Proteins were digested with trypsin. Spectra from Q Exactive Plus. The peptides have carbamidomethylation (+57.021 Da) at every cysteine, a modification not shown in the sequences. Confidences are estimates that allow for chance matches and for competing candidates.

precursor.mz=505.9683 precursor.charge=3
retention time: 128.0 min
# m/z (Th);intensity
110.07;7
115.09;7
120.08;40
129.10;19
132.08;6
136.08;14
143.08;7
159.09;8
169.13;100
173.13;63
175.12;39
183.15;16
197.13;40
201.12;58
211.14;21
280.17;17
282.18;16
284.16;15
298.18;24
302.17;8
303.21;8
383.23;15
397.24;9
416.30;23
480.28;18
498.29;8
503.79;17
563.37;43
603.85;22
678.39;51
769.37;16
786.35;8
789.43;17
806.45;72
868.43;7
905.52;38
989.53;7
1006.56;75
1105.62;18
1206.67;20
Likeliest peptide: IPVTVTVQDFLKR (prob. 0.99)
Molecular formula: C70H118N18O19 | Monoisotopic mass: 1514.8821 Da | Precursor mass error: +0.7 ppm | Explained intensity: 87% | Bond coverage: 11 of 12
Identified fragments: 169.13 is internal PV-CO | 1006.56 is y8+ | 806.45 is y6+ | 173.13 is internal VT-CO | 201.12 is internal VT | 678.39 is y5+ | 563.37 is y4+ | 120.08 is imm(F) | 197.13 is internal PV | 175.12 is y1+ | 905.52 is y7+ | 298.18 is internal PVT | 416.30 is y3+ | 603.85 is y10++ | 211.14 is b2+ | 1206.67 is y10+ | 1105.62 is y9+ | 789.43 is y6-NH3+ | 280.17 is internal PVT-H2O | 503.79 is y8++ | 282.18 is y4++ | 183.15 is a2+ | 284.16 is internal TVT-H2O | 397.24 is internal PVTV | 303.21 is y2+ | 302.17 is internal TVT | 498.29 is internal PVTVT | 989.53 is y8-NH3+